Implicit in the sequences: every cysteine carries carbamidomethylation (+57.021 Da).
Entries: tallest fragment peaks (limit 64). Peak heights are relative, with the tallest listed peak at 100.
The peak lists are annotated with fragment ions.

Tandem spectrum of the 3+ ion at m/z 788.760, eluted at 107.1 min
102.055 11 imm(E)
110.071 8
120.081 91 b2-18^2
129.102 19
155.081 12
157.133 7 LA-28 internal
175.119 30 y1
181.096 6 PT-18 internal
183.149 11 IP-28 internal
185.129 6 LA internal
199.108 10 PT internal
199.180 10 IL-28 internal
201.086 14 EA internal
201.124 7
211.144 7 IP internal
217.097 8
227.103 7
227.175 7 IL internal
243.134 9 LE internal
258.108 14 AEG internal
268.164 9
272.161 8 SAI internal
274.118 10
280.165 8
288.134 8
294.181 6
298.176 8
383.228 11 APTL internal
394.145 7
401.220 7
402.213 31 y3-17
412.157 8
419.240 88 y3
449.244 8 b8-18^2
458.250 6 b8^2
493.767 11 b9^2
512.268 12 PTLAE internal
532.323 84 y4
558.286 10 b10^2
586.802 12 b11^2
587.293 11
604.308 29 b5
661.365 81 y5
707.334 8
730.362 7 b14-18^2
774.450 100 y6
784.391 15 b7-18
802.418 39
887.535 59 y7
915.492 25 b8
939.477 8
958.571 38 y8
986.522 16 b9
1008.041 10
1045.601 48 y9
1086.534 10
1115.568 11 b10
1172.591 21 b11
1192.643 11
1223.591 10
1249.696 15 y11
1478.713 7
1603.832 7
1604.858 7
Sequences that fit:
#1 KQFEAPTLAEGFSAILEIPFR (99%)
Modifications: none
Molecular formula: C111H170N26O31
Monoisotopic mass: 2363.2525 Da
Backbone bonds with an ion: 13 of 20
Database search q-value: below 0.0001
Protein: Bifunctional polynucleotide phosphatase/kinase (PNKP, Q96T60)
Protein's organism: Homo sapiens
Stretches of unproven order: K1-A5, P6-L8, P19-F20

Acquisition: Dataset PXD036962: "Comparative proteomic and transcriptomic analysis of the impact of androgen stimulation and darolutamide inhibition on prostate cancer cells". The analysed material came from Homo sapiens. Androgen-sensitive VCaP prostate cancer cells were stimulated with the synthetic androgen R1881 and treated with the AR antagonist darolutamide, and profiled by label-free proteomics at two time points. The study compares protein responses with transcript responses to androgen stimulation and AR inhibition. Conditions of this sample: strain: VCaP; material: prostate cancer cell line. The enzyme used for digestion was trypsin. Data were collected with HCD fragmentation on Q Exactive Plus.